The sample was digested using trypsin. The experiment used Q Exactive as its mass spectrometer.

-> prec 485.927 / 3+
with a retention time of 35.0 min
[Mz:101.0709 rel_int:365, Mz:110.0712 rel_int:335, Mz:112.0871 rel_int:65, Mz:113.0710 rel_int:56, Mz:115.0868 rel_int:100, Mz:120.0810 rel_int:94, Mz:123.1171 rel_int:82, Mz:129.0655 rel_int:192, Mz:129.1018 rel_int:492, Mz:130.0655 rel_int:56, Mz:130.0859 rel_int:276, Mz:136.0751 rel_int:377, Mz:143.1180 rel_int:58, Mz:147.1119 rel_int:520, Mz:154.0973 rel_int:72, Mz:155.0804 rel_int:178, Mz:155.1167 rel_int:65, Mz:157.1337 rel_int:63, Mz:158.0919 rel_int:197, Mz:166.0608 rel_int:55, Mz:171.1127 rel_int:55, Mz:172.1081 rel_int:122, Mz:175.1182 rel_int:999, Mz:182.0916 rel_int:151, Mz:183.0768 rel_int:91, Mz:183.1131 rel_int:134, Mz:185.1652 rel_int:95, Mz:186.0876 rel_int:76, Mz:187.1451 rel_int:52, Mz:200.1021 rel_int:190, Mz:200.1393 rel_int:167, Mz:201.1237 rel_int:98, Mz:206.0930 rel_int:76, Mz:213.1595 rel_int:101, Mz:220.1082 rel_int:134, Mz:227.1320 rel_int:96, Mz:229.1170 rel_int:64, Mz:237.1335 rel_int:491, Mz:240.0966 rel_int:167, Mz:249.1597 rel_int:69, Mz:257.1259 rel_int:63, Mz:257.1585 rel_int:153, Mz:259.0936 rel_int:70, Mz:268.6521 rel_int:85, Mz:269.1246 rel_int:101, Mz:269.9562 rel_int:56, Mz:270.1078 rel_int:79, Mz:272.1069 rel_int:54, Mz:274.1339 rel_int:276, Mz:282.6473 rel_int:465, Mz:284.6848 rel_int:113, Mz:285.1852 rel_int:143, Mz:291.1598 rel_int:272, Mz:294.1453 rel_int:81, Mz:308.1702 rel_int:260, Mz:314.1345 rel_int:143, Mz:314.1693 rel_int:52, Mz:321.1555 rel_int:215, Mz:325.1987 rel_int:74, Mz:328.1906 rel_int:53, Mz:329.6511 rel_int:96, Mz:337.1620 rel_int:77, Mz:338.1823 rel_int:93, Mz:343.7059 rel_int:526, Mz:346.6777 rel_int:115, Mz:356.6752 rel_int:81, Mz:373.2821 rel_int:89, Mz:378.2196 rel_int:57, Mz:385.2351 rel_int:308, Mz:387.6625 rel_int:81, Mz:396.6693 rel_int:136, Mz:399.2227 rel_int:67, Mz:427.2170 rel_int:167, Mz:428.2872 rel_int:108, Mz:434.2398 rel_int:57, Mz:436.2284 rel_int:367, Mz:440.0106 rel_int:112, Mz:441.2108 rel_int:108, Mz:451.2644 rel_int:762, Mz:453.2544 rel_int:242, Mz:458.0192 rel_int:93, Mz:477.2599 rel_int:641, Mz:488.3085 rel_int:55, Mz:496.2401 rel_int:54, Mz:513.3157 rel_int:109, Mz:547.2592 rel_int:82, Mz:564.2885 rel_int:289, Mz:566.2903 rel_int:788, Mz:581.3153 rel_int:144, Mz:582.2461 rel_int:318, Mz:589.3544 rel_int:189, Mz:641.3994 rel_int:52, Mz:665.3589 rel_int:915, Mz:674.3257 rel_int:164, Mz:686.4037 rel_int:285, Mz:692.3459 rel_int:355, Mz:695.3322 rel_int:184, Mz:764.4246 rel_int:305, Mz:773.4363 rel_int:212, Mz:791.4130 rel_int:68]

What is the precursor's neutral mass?
The m/z less the proton mass (1.00728), all multiplied by 3, is 1454.759 Da.

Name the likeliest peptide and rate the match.
VHAQQQVVDLYR
P(correct): 99%

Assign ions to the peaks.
[(101.0709, "imm(Q)"), (110.0712, "imm(H)"), (112.0871, "imm(R-NH3)"), (136.0751, "imm(Y)"), (158.0919, "y1-NH3"), (175.1182, "y1"), (201.1237, "internal DL-CO"), (229.1170, "internal DL"), (237.1335, "b2"), (274.1339, "b5-NH3^2"), (282.6473, "b5^2"), (308.1702, "b3"), (314.1693, "internal VVD"), (321.1555, "y2-NH3"), (337.1620, "internal HAQ"), (338.1823, "y2"), (346.6777, "b6^2"), (434.2398, "y3-NH3"), (436.2284, "b4"), (451.2644, "y3"), (547.2592, "b5-NH3"), (564.2885, "b5"), (566.2903, "y4"), (665.3589, "y5"), (692.3459, "b6"), (764.4246, "y6"), (791.4130, "b7")]
Probably mixed in: QASPTDLIK (2+, m/z 486.77): y1 147.1119, b2 200.1021, y3 373.2821, y4 488.3085, y5 589.3544, y6 686.4037, y7 773.4363